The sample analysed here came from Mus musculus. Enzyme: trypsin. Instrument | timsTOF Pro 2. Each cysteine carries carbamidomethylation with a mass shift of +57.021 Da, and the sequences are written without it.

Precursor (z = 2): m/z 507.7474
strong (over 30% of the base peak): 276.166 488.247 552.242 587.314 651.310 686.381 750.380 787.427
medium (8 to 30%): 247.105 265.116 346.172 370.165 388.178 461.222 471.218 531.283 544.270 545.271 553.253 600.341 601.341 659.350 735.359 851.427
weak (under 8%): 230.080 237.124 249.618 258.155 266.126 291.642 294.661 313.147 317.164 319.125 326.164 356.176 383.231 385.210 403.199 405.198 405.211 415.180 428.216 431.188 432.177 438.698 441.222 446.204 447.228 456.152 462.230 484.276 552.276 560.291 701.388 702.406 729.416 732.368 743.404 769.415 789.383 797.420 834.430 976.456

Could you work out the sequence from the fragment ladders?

Neutral mass 1013.480 Da (precursor m/z 507.7474, 2+).

y series, read from the C-terminus, beginning at water plus a proton (19.018):
y2 276.166: +257.148 = a gap (could be E + K, or R + T, in either order)
y3 405.211: +129.045 = E
y4 552.242: +147.031 = M(+15.99)
y5 651.310: +99.068 = V
y6 750.380: +99.070 = V
y7 851.427: +101.047 = T
What remains between the final y ion and the whole peptide (MH+)? 163.06 = Y

So far the sequence reads YTVVM[Oxidation]E{257.148}, with masses in place of the unread parts.

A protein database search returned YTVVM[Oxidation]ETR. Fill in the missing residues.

TR weighs 257.149, for the gap of 257.148.
Peptide mass: 1013.485 Da (calculated).

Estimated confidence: confident
Marked peaks:
237.124,a2
247.105,b2-H2O
258.155,y2-H2O
265.116,b2
276.166,y2
346.172,b3-H2O
388.178,y3-NH3
405.211,y3
447.228,int TVVM[Oxidation]
488.247,y4-CH4SO
552.242,y4
587.314,y5-CH4SO
651.310,y5
686.381,y6-CH4SO
732.368,y6-H2O
750.380,y6
787.427,y7-CH4SO
851.427,y7